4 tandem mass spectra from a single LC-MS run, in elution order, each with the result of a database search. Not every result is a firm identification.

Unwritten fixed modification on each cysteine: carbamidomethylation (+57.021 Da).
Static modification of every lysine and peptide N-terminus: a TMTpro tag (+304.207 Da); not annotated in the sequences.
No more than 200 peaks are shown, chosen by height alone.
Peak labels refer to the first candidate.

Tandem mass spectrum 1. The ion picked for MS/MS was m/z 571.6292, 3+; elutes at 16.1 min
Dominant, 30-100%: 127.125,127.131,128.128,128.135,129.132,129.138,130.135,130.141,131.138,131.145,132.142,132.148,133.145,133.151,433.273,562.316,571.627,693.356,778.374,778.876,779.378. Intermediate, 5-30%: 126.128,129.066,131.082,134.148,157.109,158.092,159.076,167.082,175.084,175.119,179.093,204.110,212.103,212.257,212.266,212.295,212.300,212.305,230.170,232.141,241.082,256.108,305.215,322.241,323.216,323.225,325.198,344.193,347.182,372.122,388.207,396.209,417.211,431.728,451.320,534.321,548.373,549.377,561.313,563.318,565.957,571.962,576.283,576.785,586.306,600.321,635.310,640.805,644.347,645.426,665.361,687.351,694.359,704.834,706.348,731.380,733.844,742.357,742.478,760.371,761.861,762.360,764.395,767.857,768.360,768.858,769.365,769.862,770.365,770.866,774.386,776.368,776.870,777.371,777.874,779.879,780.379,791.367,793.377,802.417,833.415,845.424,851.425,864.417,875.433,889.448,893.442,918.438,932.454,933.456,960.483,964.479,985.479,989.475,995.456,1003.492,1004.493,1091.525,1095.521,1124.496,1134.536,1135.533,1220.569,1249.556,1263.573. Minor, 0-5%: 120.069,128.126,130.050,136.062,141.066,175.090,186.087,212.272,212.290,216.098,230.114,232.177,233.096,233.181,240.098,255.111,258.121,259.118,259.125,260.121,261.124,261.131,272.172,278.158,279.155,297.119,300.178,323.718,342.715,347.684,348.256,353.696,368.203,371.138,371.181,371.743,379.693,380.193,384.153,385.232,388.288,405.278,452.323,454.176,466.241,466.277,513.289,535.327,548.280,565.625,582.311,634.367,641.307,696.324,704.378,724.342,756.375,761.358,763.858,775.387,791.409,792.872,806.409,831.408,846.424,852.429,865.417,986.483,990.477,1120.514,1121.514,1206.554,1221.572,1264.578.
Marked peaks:
- y1, 175.119
- y2, 232.141
- y6, 704.378
- y7, 791.409
- y7++, 396.209
- y8++, 431.728
- y11++, 576.283
- y12++, 640.805
- b1, 433.273
- b2, 562.316
- b3, 693.356
- b4, 764.395
- b5, 851.425
- y1-H2O, 157.109
- y1-NH3, 158.092
- y3-NH3, 385.232
- y4-NH3, 513.289
- y5-NH3, 600.321
- y6-NH3, 687.351
- y7-NH3, 774.386
- y8-NH3, 845.424
- y9-NH3, 932.454
- y9-H2O++, 466.241
- y10-NH3, 1003.492
- y11-NH3, 1134.536
- y12-NH3, 1263.573
- b5-H2O, 833.415
- a1, 405.278
- a2, 534.321
- a3, 665.361
- precursor-H2O+++, 565.625
- precursor-NH3+++, 565.957
- precursor+++, 571.627
- internal ASA-H2O, 212.103
- internal ASA, 230.114
- tag ion, 305.215
- tag reporter, 126.128
- tag reporter, 127.125
- tag reporter, 127.131
- tag reporter, 128.126
- tag reporter, 128.128
- tag reporter, 128.135
- tag reporter, 129.132
- tag reporter, 129.138
- tag reporter, 130.135
- tag reporter, 130.141
- tag reporter, 131.138
- tag reporter, 131.145
- tag reporter, 132.142
- tag reporter, 132.148
- tag reporter, 133.145
- tag reporter, 133.151
- tag reporter, 134.148
- a2 M+1, 535.327
- b2 M+1, 563.318
- precursor+++ M+1, 571.962
- y11++ M+1, 576.785
- y12++ M+1, 641.307
- b3 M+1, 694.359
- y7-NH3 M+1, 775.387
- y8-NH3 M+1, 846.424
- b5 M+1, 852.429
- y9-NH3 M+1, 933.456
- y10-NH3 M+1, 1004.493
- y11-NH3 M+1, 1135.533
- y12-NH3 M+1, 1264.578
Proposed peptide: QEMASASSSQR(+14.02)GR, probable, 90%
Chemical formula: C61[13C]7H118N22[15N]2O25S; Theoretical neutral mass: 1711.8596 Da; Intensity explained: 61%

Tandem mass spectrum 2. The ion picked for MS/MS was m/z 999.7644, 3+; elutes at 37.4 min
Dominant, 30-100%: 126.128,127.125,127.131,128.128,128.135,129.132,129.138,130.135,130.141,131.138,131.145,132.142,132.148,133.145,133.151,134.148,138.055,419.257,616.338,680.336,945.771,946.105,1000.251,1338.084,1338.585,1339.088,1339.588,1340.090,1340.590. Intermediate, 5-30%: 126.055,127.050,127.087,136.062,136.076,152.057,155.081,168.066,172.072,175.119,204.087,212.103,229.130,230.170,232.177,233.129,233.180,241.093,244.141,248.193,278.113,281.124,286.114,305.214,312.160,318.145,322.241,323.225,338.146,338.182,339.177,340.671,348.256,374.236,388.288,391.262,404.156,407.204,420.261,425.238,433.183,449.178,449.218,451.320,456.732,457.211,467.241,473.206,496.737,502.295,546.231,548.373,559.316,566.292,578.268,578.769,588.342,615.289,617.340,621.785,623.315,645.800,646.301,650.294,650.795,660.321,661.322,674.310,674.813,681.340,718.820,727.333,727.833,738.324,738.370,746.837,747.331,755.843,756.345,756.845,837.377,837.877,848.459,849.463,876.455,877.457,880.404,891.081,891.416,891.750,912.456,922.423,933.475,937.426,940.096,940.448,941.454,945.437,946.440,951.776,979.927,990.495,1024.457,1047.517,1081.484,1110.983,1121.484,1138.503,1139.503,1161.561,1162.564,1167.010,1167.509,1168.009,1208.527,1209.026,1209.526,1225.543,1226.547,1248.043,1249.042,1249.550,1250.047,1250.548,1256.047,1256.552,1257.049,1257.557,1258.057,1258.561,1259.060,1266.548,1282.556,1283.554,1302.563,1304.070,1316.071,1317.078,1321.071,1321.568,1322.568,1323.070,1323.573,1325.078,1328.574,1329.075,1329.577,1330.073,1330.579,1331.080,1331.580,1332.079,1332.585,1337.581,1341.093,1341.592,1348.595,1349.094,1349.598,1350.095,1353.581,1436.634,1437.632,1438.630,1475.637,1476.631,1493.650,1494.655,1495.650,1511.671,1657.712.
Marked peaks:
- y2, 338.182
- b1, 419.257
- b2, 566.292
- b3, 623.315
- b4, 680.336
- b6, 940.448
- y3-H3PO4, 407.204
- y6-H3PO4++, 339.177
- y8-H3PO4++, 449.218
- y12-H3PO4++, 578.268
- y13-H3PO4++, 621.785
- y14-H3PO4++, 650.294
- y16-H3PO4++, 727.333
- y17-H3PO4++, 755.843
- y18-H3PO4++, 837.377
- y22-H3PO4++, 979.927
- y25-H3PO4++, 1138.503
- y26-H3PO4++, 1167.010
- b2-CH4SO, 502.295
- b3-CH4SO, 559.316
- b4-CH4SO, 616.338
- b6-CH4SO, 876.455
- b7-CH4SO, 933.475
- b8-CH4SO, 990.495
- b9-CH4SO, 1047.517
- b10-CH4SO, 1161.561
- b10-NH3, 1208.527
- a1, 391.262
- a6, 912.456
- internal GGG, 172.072
- internal GGP, 212.103
- internal YGG, 278.113
- internal GGGN, 286.114
- internal GPY, 318.145
- internal PYGGGN, 546.231
- imm. Y, 136.076
- tag ion, 305.214
- tag reporter, 126.128
- tag reporter, 127.125
- tag reporter, 127.131
- tag reporter, 128.128
- tag reporter, 128.135
- tag reporter, 129.132
- tag reporter, 129.138
- tag reporter, 130.135
- tag reporter, 130.141
- tag reporter, 131.138
- tag reporter, 131.145
- tag reporter, 132.142
- tag reporter, 132.148
- tag reporter, 133.145
- tag reporter, 133.151
- tag reporter, 134.148
- b1 M+1, 420.261
- y12-H3PO4++ M+1, 578.769
- b4-CH4SO M+1, 617.340
- y14-H3PO4++ M+1, 650.795
- b4 M+1, 681.340
- y16-H3PO4++ M+1, 727.833
- y17-H3PO4++ M+1, 756.345
- y17-H3PO4++ M+2, 756.845
- y18-H3PO4++ M+1, 837.877
- b6-CH4SO M+1, 877.457
- b6 M+1, 941.454
- b10-CH4SO M+1, 1162.564
- y26-H3PO4++ M+1, 1167.509
- y26-H3PO4++ M+2, 1168.009
- b10-NH3 M+1, 1209.526
Proposed peptide: NM(+15.99)GGPYGGGNYGPGGSGGSGGYGGRS(+79.97)RY with an M+1 precursor, probable, 85%
Chemical formula: C116[13C]7H180N37[15N]2O45PS; Theoretical neutral mass: 2995.2629 Da; Intensity explained: 52%

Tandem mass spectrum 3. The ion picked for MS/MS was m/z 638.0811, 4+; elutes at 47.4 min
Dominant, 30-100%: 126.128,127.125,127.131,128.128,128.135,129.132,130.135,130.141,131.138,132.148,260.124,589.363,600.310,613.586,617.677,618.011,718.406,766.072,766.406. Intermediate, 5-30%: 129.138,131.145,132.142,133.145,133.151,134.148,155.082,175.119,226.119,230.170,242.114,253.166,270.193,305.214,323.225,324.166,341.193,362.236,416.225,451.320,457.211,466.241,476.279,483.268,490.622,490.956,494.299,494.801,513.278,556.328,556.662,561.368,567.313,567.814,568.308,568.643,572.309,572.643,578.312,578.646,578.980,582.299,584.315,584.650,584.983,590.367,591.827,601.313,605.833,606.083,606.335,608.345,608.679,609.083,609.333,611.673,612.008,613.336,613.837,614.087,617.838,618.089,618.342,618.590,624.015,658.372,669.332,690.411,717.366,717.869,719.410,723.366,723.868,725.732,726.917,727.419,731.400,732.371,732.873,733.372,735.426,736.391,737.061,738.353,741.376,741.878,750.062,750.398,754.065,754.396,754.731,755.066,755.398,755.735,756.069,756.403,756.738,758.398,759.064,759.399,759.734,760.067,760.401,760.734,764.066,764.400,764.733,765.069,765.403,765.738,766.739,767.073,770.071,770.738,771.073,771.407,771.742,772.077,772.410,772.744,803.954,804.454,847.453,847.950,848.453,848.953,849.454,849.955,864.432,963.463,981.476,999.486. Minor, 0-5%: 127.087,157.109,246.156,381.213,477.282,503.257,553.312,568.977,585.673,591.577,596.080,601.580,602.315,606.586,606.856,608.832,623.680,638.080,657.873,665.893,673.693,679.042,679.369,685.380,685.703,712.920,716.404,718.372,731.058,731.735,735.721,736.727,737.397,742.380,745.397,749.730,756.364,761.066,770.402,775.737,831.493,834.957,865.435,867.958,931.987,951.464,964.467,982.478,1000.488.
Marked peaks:
- y3, 260.124
- y4, 416.225
- y5, 503.257
- y6, 600.310
- b1, 362.236
- b2, 476.279
- b3, 589.363
- b4, 718.406
- b5, 831.493
- b6++, 494.299
- b9++, 606.856
- b11++, 735.426
- b11+++, 490.622
- y3-H2O, 242.114
- y6-H2O, 582.299
- y7-H3PO4, 669.332
- y8-H3PO4, 756.364
- y11-H3PO4, 981.476
- y16-H3PO4++, 732.371
- b11-NH3++, 726.917
- b13-NH3++, 803.954
- a3, 561.368
- a4, 690.411
- precursor-H3PO4++++, 613.336
- internal PGA, 226.119
- internal PSR, 341.193
- internal PGATR, 483.268
- tag ion, 305.214
- tag reporter, 126.128
- tag reporter, 127.125
- tag reporter, 127.131
- tag reporter, 128.128
- tag reporter, 128.135
- tag reporter, 129.132
- tag reporter, 129.138
- tag reporter, 130.135
- tag reporter, 130.141
- tag reporter, 131.138
- tag reporter, 131.145
- tag reporter, 132.142
- tag reporter, 132.148
- tag reporter, 133.145
- tag reporter, 133.151
- tag reporter, 134.148
- b2 M+1, 477.282
- b11+++ M+1, 490.956
- b6++ M+1, 494.801
- b3 M+1, 590.367
- y6 M+1, 601.313
- y6 M+2, 602.315
- precursor-H3PO4++++ M+1, 613.586
- precursor-H3PO4++++ M+2, 613.837
- precursor-H3PO4++++ M+3, 614.087
- b4 M+1, 719.410
- b11-NH3++ M+1, 727.419
- y16-H3PO4++ M+1, 732.873
- y16-H3PO4++ M+2, 733.372
- b13-NH3++ M+1, 804.454
- y11-H3PO4 M+1, 982.478
Proposed peptide: GNLELRPGATRPGASS(+79.97)PSRPGS with an M+1 precursor, probable, 85% / GNLELRPGATRPGAS(+79.97)SPSRPGS with an M+1 precursor, unlikely, 10%
These differ only in where the modification sits.
Chemical formula: C97[13C]7H176N33[15N]2O37P; Theoretical neutral mass: 2547.2880 Da; Intensity explained: 51%

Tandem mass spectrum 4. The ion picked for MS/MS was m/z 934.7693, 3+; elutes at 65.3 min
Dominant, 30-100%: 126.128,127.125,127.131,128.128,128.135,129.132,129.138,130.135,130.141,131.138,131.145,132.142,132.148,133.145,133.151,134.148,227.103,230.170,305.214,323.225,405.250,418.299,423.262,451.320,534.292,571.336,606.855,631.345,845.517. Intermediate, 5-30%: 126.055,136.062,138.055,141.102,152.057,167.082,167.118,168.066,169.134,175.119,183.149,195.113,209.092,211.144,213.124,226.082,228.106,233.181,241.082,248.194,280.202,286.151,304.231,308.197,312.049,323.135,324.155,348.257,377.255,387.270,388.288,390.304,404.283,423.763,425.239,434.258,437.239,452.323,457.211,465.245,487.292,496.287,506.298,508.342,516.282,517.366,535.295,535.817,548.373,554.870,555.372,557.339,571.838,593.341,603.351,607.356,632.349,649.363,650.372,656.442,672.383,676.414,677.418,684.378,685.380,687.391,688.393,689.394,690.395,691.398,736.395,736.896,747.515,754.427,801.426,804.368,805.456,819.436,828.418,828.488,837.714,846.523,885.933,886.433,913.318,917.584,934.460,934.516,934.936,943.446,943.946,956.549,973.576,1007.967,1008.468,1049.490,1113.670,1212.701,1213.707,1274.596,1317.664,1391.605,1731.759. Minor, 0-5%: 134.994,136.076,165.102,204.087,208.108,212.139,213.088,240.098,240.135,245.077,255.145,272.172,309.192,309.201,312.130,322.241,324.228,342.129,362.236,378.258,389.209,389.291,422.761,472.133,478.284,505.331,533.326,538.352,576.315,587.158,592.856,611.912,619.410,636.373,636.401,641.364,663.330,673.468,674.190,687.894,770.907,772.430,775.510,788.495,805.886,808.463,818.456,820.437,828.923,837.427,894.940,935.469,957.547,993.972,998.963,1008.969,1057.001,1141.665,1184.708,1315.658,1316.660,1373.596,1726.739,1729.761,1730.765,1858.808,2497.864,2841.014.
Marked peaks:
- y1, 175.119
- y2, 272.172
- y6, 676.414
- y7, 805.456
- b1, 418.299
- b2, 517.366
- b3, 673.468
- b5, 845.517
- b5++, 423.262
- b6, 973.576
- b6++, 487.292
- b7++, 535.817
- y2-NH3, 255.145
- y17-H3PO4, 1731.759
- b3-NH3, 656.442
- b5-NH3, 828.488
- b6-NH3, 956.549
- b6-H2O++, 478.284
- a1, 390.304
- tag ion, 305.214
- tag reporter, 126.128
- tag reporter, 127.125
- tag reporter, 127.131
- tag reporter, 128.128
- tag reporter, 128.135
- tag reporter, 129.132
- tag reporter, 129.138
- tag reporter, 130.135
- tag reporter, 130.141
- tag reporter, 131.138
- tag reporter, 131.145
- tag reporter, 132.142
- tag reporter, 132.148
- tag reporter, 133.145
- tag reporter, 133.151
- tag reporter, 134.148
- b5++ M+1, 423.763
- y6 M+1, 677.418
- b5 M+1, 846.523
- b6-NH3 M+1, 957.547
Proposed peptide: IVRGDQPGAS(+79.97)GDN(+0.98)DDDEPPPLPR, likely, 75%

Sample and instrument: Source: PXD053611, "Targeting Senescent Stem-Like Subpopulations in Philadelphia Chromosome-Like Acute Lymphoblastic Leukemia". The biological source of the sample is Mus musculus. The sample: run type: fraction series; material: leukemia cells from xenograft; health: CRLF2-rearranged Ph-like B-cell acute lymphoblastic leukemia; treatment: ruxolitinib in vivo; extract: TiO2 phosphopeptide enrichment; mixed channels: ruxolitinib 0, 3, 7, 28, 56 days in two xenograft models; fraction: 19. Proteins were cut into peptides with trypsin. Instrument and fragmentation method: Q Exactive HF, HCD.